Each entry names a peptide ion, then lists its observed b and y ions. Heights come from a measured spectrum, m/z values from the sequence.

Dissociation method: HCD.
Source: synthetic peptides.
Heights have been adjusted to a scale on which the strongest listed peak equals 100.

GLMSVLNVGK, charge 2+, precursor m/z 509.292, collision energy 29
    peak_mz=147.113, intensity=3, ion=y1
    peak_mz=171.113, intensity=27, ion=b2
    peak_mz=204.134, intensity=13, ion=y2
    peak_mz=302.153, intensity=6, ion=b3
    peak_mz=303.203, intensity=12, ion=y3
    peak_mz=389.185, intensity=3, ion=b4
    peak_mz=417.246, intensity=19, ion=y4
    peak_mz=424.239, intensity=8, ion=y8²⁺
    peak_mz=530.330, intensity=42, ion=y5
    peak_mz=629.398, intensity=30, ion=y6
    peak_mz=716.430, intensity=100, ion=y7
    peak_mz=847.471, intensity=55, ion=y8

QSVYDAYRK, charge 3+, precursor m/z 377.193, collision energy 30
    peak_mz=147.113, intensity=8, ion=y1
    peak_mz=216.098, intensity=3, ion=b2
    peak_mz=233.642, intensity=8, ion=y3²⁺
    peak_mz=269.161, intensity=50, ion=y4²⁺
    peak_mz=303.214, intensity=15, ion=y2
    peak_mz=326.674, intensity=24, ion=y5²⁺
    peak_mz=408.206, intensity=58, ion=y6²⁺
    peak_mz=457.740, intensity=5, ion=y7²⁺
    peak_mz=466.277, intensity=56, ion=y3
    peak_mz=492.233, intensity=6, ion=b8²⁺
    peak_mz=537.314, intensity=82, ion=y4
    peak_mz=652.341, intensity=100, ion=y5
    peak_mz=815.405, intensity=42, ion=y6

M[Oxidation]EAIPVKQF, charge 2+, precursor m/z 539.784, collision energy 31
    peak_mz=166.086, intensity=10, ion=y1
    peak_mz=277.085, intensity=58, ion=b2
    peak_mz=294.145, intensity=10, ion=y2
    peak_mz=309.684, intensity=4, ion=y5²⁺
    peak_mz=348.122, intensity=100, ion=b3
    peak_mz=422.240, intensity=32, ion=y3
    peak_mz=461.206, intensity=12, ion=b4
    peak_mz=521.308, intensity=2, ion=y4
    peak_mz=618.361, intensity=75, ion=y5
    peak_mz=657.328, intensity=2, ion=b6
    peak_mz=731.445, intensity=12, ion=y6
    peak_mz=802.482, intensity=5, ion=y7
    peak_mz=913.481, intensity=2, ion=b8

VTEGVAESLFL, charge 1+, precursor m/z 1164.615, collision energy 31
    peak_mz=201.123, intensity=35, ion=b2
    peak_mz=279.170, intensity=30, ion=y2
    peak_mz=387.187, intensity=100, ion=b4
    peak_mz=486.256, intensity=62, ion=b5
    peak_mz=557.293, intensity=35, ion=b6
    peak_mz=686.336, intensity=25, ion=b7
    peak_mz=773.368, intensity=22, ion=b8

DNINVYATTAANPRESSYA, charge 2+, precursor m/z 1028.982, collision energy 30
    peak_mz=230.077, intensity=69, ion=b2
    peak_mz=343.161, intensity=33, ion=b3
    peak_mz=457.204, intensity=53, ion=b4
    peak_mz=556.273, intensity=53, ion=b5
    peak_mz=719.336, intensity=10, ion=b6
    peak_mz=790.373, intensity=15, ion=b7
    peak_mz=809.379, intensity=71, ion=y7
    peak_mz=923.422, intensity=47, ion=y8
    peak_mz=994.459, intensity=57, ion=y9
    peak_mz=1065.496, intensity=44, ion=y10
    peak_mz=1166.544, intensity=46, ion=y11
    peak_mz=1267.591, intensity=72, ion=y12
    peak_mz=1338.628, intensity=78, ion=y13
    peak_mz=1501.692, intensity=100, ion=y14
    peak_mz=1600.760, intensity=11, ion=y15
    peak_mz=1714.803, intensity=4, ion=y16

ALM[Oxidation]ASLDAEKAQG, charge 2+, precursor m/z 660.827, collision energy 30
    peak_mz=185.128, intensity=69, ion=b2
    peak_mz=204.098, intensity=22, ion=y2
    peak_mz=275.135, intensity=13, ion=y3
    peak_mz=332.164, intensity=100, ion=b3
    peak_mz=403.201, intensity=19, ion=b4
    peak_mz=403.230, intensity=28, ion=y4
    peak_mz=490.233, intensity=33, ion=b5
    peak_mz=532.273, intensity=30, ion=y5
    peak_mz=568.766, intensity=26, ion=y11²⁺
    peak_mz=603.317, intensity=46, ion=b6
    peak_mz=625.308, intensity=9, ion=y12²⁺
    peak_mz=718.344, intensity=80, ion=b7
    peak_mz=831.421, intensity=56, ion=y8
    peak_mz=918.453, intensity=96, ion=y9
    peak_mz=989.490, intensity=89, ion=y10
    peak_mz=1117.556, intensity=11, ion=b11
    peak_mz=1136.525, intensity=24, ion=y11

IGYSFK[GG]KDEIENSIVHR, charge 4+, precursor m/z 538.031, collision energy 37
    peak_mz=156.593, intensity=3, ion=y2²⁺
    peak_mz=171.113, intensity=14, ion=b2
    peak_mz=175.119, intensity=42, ion=y1
    peak_mz=206.127, intensity=5, ion=y3²⁺
    peak_mz=262.669, intensity=3, ion=y4²⁺
    peak_mz=306.185, intensity=3, ion=y5²⁺
    peak_mz=312.178, intensity=32, ion=y2
    peak_mz=334.176, intensity=2, ion=b3
    peak_mz=363.206, intensity=3, ion=y6²⁺
    peak_mz=411.246, intensity=100, ion=y3
    peak_mz=427.728, intensity=2, ion=y7²⁺
    peak_mz=524.330, intensity=31, ion=y4
    peak_mz=606.304, intensity=3, ion=y10²⁺
    peak_mz=611.362, intensity=39, ion=y5
    peak_mz=670.352, intensity=10, ion=y11²⁺
    peak_mz=725.405, intensity=50, ion=y6
    peak_mz=791.421, intensity=8, ion=y12²⁺
    peak_mz=854.448, intensity=38, ion=y7
    peak_mz=864.955, intensity=4, ion=y13²⁺
    peak_mz=908.471, intensity=8, ion=y14²⁺
    peak_mz=967.532, intensity=10, ion=y8
    peak_mz=1096.575, intensity=5, ion=y9
    peak_mz=1182.579, intensity=3, ion=b9
    peak_mz=1211.601, intensity=12, ion=y10
    peak_mz=1339.696, intensity=7, ion=y11

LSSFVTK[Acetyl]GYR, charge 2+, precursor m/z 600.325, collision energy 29
    peak_mz=175.119, intensity=6, ion=y1
    peak_mz=201.123, intensity=23, ion=b2
    peak_mz=288.155, intensity=3, ion=b3
    peak_mz=333.682, intensity=4, ion=y5²⁺
    peak_mz=338.182, intensity=4, ion=y2
    peak_mz=383.216, intensity=9, ion=y6²⁺
    peak_mz=395.204, intensity=27, ion=y3
    peak_mz=435.224, intensity=5, ion=b4
    peak_mz=456.751, intensity=6, ion=y7²⁺
    peak_mz=500.267, intensity=4, ion=y8²⁺
    peak_mz=534.292, intensity=3, ion=b5
    peak_mz=543.783, intensity=2, ion=y9²⁺
    peak_mz=565.309, intensity=20, ion=y4
    peak_mz=666.357, intensity=100, ion=y5
    peak_mz=765.425, intensity=71, ion=y6
    peak_mz=912.494, intensity=32, ion=y7
    peak_mz=999.526, intensity=60, ion=y8
    peak_mz=1086.558, intensity=33, ion=y9